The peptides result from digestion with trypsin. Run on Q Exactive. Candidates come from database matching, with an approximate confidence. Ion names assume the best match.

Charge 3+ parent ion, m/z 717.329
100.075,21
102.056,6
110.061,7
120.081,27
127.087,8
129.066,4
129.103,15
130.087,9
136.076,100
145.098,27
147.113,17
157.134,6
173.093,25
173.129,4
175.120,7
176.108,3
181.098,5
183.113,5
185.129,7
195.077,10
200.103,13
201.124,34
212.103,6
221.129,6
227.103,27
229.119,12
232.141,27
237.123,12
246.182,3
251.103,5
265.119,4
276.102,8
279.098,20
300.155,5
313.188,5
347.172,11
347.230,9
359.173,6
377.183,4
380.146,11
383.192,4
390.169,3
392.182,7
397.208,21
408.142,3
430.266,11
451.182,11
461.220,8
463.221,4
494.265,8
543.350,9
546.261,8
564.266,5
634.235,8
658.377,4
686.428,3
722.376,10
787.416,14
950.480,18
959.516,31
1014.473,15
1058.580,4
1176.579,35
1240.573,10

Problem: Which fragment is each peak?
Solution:
147.113	y1
246.182	y2
347.230	y3
494.265	y4
722.376	y6
1014.473	y8
1240.573	y10
173.093	b2
451.182	b4
564.266	b5
129.103	y1-H2O
130.087	y1-NH3
430.266	y4-CH4SO
543.350	y5-CH4SO
658.377	y6-CH4SO
787.416	y7-CH4SO
950.480	y8-CH4SO
1176.579	y10-CH4SO
546.261	b5-H2O
145.098	a2
300.155	internal DLA
313.188	internal LAQ
380.146	internal TYD
390.169	internal PEY
392.182	internal YDL
408.142	internal YED
463.221	internal YDLA
634.235	internal PEYED
102.056	Imm-E
136.076	Imm-Y

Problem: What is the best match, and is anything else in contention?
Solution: ATYDLAQM[+15.9949]PEYEDLM[+15.9949]TVK
Confidence in the match: 0.99

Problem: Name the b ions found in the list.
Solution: b2, b4 and b5.

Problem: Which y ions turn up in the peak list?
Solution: y1, y2, y3, y4, y6, y8 and y10.

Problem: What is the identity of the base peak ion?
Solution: Peak m/z 136.076 -> Imm-Y: the immonium ion of tyrosine.